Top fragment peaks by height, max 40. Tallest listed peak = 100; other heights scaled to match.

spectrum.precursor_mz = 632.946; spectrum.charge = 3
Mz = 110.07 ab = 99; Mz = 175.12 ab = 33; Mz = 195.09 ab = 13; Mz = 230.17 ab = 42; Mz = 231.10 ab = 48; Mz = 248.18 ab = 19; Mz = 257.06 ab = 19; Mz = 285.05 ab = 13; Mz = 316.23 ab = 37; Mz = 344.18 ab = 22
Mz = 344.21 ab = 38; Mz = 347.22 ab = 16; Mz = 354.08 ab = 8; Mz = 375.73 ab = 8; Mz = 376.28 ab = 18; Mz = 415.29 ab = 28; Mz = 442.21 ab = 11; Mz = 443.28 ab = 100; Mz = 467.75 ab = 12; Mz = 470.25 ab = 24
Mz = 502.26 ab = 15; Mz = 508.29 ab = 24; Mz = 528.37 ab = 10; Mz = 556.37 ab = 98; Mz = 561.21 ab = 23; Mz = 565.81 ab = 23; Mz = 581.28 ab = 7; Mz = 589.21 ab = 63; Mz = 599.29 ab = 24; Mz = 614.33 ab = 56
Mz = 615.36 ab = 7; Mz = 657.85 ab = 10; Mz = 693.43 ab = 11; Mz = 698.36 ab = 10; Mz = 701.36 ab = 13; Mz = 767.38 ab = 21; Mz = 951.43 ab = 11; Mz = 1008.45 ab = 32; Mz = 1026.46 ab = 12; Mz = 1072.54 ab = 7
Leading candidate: (tmt)-NVIHGS(ph)DS(ph)VESAHR 99%
Modifications: a TMT 6/10/11-plex tag on the N-terminus, phosphorylation on S6 and phosphorylation on S8; Elemental formula: C69[13C]4H120N23[15N]O31P2; Share of listed intensity explained: 55%; Backbone bonds with an ion: 9 of 13; Protein match: Nucleoside diphosphate kinase 3 (Nme3, Q9WV85); Observed mass: 1895.816 Da; Order not shown by the fragments: S6-S8, S11-H13
Annotation:
443.28,b2
110.07,H immonium
556.37,b3
230.17,cleaved tag
344.21,b1
175.12,y1
415.29,a2
599.29,y5
470.25,y4
767.38,y7-98
347.22,b4^2
195.09,HG internal
467.75,b7-98^2
693.43,b4
528.37,a3
698.36,y6
375.73,b5^2
581.28,y5-18

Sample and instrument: The sample was obtained from Mus musculus. Recorded for this sample: strain: C57BL/6J; material: pancreatic islets.